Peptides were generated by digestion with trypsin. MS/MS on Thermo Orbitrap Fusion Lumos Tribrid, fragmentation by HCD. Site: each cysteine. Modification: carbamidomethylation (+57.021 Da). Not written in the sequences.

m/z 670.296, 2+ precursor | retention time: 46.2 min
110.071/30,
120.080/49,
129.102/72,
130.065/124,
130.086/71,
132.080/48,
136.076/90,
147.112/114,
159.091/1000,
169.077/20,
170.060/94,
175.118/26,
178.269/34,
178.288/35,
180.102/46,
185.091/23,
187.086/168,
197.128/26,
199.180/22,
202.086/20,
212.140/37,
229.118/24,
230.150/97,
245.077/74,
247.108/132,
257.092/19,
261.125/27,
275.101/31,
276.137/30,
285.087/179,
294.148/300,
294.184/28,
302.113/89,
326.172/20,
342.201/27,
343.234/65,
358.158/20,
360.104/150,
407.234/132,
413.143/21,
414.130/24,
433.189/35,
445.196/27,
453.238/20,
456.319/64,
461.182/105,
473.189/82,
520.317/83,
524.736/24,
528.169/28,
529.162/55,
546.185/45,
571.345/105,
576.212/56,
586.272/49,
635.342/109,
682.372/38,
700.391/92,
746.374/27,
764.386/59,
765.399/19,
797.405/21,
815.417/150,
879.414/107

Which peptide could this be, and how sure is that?
[Gln->pyro-Glu]-QYWDEDLLM[Oxidation]K (confidence 99%)

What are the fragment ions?
y1 +K 147.112, y2 +M[Oxidation] 294.148, y3 +L 407.234, y4 +L 520.317, y5 +D 635.342, y6 +E 764.386, y7 +D 879.414, b2 +[Gln->pyro-Glu]-QY 275.101, b3 +W 461.182, b4 +D 576.212, y1-H2O 129.102, y1-NH3 130.086, y2-CH4SO 230.150, y2-H2O 276.137, y3-CH4SO 343.234, y4-CH4SO 456.319, y5-CH4SO 571.345, y6-CH4SO 700.391, y6-H2O 746.374, y7-CH4SO 815.417, y8-NH3 2+ 524.736, b2-H2O 257.092, a2 247.108, a3 433.189, internal DL 229.118, internal DE 245.077, internal LM[Oxidation] 261.125, internal WD 302.113, internal DLL 342.201, internal EDL 358.158, internal DED 360.104, internal DEDL 473.189, internal WDED 546.185, immonium Y 136.076, immonium W 159.091

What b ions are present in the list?
b2, b3 and b4.

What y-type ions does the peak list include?
y1, y2, y3, y4, y5, y6 and y7.

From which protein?
Secretogranin-2 (SCG2, P13521), residues 583 to 592.